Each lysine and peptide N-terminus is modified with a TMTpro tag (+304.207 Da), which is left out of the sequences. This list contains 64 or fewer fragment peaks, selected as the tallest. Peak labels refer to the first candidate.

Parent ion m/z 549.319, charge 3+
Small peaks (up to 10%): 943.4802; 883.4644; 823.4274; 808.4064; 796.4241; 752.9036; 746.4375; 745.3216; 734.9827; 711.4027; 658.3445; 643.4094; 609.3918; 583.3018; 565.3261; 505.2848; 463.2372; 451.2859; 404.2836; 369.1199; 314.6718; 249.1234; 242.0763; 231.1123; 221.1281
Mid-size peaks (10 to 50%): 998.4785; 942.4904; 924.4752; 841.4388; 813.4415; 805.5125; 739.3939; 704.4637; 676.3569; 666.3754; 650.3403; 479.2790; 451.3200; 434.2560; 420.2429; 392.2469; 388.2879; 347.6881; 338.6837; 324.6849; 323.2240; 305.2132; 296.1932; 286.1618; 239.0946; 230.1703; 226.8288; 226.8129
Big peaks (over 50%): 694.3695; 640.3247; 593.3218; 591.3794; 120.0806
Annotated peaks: [(451.3200, "y1"), (591.3794, "y3"), (296.1932, "y3^2"), (704.4637, "y4"), (805.5125, "y5"), (392.2469, "b1"), (479.2790, "b2"), (593.3218, "b3"), (694.3695, "b4"), (841.4388, "b5"), (942.4904, "b6"), (676.3569, "b4-H2O"), (823.4274, "b5-H2O"), (924.4752, "b6-H2O"), (451.2859, "a2"), (565.3261, "a3"), (666.3754, "a4"), (813.4415, "a5"), (221.1281, "internal TF-CO"), (231.1123, "internal TF-H2O"), (249.1234, "internal TF"), (120.0806, "F immonium"), (305.2132, "whole tag")]
Best hit: SSNTFTLGT(-18.01)K
Confidence: probable, 85%
Chemical formula: C61[13C]14H122N14[15N]4O22 | Theoretical neutral mass: 1644.9332 Da | Intensity explained: 58% | Bond coverage: 8 of 9 | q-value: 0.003

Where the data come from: Enzymatic digestion was performed using trypsin. Acquisition instrument: Orbitrap Fusion Lumos.